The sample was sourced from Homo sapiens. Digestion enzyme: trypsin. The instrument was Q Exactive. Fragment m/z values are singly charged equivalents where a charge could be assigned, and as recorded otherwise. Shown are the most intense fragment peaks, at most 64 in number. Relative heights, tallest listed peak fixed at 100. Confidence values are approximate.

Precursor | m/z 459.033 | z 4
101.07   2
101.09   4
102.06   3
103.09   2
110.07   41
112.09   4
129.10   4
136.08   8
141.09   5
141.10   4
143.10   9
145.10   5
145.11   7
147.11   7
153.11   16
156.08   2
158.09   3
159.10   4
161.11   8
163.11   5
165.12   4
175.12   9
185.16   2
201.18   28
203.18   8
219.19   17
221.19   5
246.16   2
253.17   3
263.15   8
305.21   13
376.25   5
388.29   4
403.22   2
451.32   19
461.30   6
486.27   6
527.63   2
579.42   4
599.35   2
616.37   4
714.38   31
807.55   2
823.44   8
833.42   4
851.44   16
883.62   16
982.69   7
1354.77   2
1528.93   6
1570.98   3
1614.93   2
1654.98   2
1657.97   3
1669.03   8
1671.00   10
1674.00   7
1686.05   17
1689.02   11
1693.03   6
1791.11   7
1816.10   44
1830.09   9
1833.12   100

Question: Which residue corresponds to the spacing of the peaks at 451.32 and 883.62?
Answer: The gap is 432.30, which matches lysine (K) with an iTRAQ 8-plex tag, residue mass 432.30.

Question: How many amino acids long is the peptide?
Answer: Length: 10 residues.

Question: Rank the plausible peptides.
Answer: LRSEIDHVK[iTRAQ8plex]K[iTRAQ8plex]
Confidence: 0.99
Other candidates: -

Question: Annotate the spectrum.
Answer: 451.32 y1, 883.62 y2, 982.69 y3, 486.27 b4, 599.35 b5, 714.38 b6, 851.44 b7, 253.17 b2-NH3, 833.42 b7-H2O, 823.44 a7, 1833.12 prec, 102.06 imm(E), 110.07 imm(H), 112.09 imm(R-NH3), 305.21 cleaved tag

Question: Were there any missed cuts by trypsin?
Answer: 2, located after R2 and K9.

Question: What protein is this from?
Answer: Keratin, type II cytoskeletal 6A (KRT6A, P02538), residues 391 to 400 (not unique: other genes encoding it, 2).

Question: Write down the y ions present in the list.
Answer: y1, y2 and y3.

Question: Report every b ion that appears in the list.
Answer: b4, b5, b6 and b7.